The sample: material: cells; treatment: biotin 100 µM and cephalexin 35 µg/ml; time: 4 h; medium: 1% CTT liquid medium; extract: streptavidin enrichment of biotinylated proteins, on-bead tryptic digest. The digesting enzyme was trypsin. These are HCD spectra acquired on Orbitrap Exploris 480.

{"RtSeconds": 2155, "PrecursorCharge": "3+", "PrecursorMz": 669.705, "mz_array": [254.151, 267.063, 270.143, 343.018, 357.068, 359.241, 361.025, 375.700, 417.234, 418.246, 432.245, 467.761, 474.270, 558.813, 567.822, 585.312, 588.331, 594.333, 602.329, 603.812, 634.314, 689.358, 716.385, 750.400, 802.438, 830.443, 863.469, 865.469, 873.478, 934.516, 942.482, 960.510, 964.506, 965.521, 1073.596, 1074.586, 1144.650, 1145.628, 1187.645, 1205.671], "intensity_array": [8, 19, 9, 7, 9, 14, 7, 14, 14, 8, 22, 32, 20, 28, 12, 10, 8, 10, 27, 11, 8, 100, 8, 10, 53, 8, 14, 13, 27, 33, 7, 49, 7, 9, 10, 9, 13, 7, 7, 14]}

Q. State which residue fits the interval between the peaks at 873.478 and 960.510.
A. Gap of 87.032 observed, consistent with residue mass 87.032 for serine (S).

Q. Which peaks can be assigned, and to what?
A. y6 (689.36), y7 (802.44), y9 (960.51), b9 (934.52), b9++ (467.76), b11-H2O++ (558.81), y5 (602.33), y8 (873.48), b8++ (432.25), y4 (474.27), b7++ (375.70), b12 (1205.67), b8 (863.47), y3 (359.24), y11 (1144.65), b11++ (567.82), b7 (750.40), y10 (1073.60), b12-H2O++ (594.33), b6-H2O (585.31), b3 (270.14), b12-H2O (1187.65)

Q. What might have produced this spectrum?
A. TPAPVHFLALSALSQDALR
Conf.: secure

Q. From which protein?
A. Polyketide synthase type I (MXAN_4301, Q1D4E7), residues 460 to 478.

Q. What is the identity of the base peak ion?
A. The signal at m/z 689.358 is annotated y6: the last 6 residues (SQDALR), charge 1+.

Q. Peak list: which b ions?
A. b3, b7, b8, b9, b11 and b12.